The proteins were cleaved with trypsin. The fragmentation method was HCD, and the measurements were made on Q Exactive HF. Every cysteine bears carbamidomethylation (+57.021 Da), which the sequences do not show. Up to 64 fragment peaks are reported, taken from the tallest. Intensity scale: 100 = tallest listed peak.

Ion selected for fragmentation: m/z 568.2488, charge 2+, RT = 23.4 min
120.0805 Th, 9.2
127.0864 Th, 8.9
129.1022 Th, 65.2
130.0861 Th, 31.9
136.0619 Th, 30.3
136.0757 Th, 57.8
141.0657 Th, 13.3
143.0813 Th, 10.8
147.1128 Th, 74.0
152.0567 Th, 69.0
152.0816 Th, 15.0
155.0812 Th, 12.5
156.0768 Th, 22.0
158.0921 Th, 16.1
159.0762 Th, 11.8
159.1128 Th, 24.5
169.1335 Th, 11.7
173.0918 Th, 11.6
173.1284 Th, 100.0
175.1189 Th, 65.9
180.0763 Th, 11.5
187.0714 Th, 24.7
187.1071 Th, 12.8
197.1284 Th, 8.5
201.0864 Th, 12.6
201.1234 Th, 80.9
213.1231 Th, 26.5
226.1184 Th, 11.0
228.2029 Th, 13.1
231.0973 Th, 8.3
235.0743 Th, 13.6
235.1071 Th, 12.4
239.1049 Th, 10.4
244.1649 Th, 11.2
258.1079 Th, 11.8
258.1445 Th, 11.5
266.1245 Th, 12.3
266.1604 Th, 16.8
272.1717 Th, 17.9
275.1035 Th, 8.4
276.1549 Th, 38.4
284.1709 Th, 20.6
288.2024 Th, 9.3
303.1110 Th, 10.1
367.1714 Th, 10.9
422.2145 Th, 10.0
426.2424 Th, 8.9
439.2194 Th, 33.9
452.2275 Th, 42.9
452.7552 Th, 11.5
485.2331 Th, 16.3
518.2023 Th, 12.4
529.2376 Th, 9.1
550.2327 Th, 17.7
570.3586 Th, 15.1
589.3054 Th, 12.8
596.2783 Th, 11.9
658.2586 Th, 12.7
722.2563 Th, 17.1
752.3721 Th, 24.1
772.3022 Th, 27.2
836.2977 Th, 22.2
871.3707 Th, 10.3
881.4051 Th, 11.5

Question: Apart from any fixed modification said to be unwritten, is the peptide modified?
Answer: Yes, oxidation on M6 and oxidation on M10.

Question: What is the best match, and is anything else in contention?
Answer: SLVNGM(+15.99)SQHM(+15.99)
Estimated probability: 98%
Runners-up: none close

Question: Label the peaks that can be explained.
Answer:
- 303.11: y(2)
- 518.20: y(4)
- 722.26: y(6)
- 836.30: y(7)
- 201.12: b(2)
- 367.17: y(3)-CH4SO
- 658.26: y(6)-CH4SO
- 772.30: y(7)-CH4SO
- 871.37: y(8)-CH4SO
- 173.13: a(2)

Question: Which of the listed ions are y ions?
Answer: y2, y4, y6 and y7.

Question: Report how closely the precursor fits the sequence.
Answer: Against the calculated m/z of 568.2472, the error is +2.9 ppm.